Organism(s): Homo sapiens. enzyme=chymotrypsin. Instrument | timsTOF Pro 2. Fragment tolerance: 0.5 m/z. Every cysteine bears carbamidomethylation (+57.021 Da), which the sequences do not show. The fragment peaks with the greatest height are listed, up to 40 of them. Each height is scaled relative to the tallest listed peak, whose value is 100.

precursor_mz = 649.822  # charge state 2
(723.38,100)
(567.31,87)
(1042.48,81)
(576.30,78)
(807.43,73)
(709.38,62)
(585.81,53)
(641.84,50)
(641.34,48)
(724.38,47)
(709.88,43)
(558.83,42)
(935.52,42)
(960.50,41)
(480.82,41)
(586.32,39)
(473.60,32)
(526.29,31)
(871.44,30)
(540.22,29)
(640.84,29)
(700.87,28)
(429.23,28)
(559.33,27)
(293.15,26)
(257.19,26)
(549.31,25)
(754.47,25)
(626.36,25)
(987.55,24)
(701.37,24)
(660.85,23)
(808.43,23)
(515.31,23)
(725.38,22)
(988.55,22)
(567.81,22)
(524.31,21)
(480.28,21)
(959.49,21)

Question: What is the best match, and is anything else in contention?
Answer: {"GAKGDFPTGKSSF": 0.99}

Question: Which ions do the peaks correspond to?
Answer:
* 257.19 = b3
* 429.23 = b5
* 480.28 = b10++
* 559.33 = b6-NH3
* 567.31 = b12++
* 576.30 = b6
* 585.81 = y11++
* 626.36 = y6
* 640.84 = prec-H2O++
* 723.38 = y7
* 724.38 = y7 13C
* 959.49 = b10
* 1042.48 = y10

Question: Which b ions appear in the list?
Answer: b3, b5, b6, b10 and b12.

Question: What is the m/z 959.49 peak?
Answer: m/z 959.49 is identified as b10, representing the first 10 residues (GAKGDFPTGK), charge 1+.

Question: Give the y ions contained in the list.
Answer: y6, y7, y10 and y11.

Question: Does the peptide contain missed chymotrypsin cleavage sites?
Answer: No site was missed.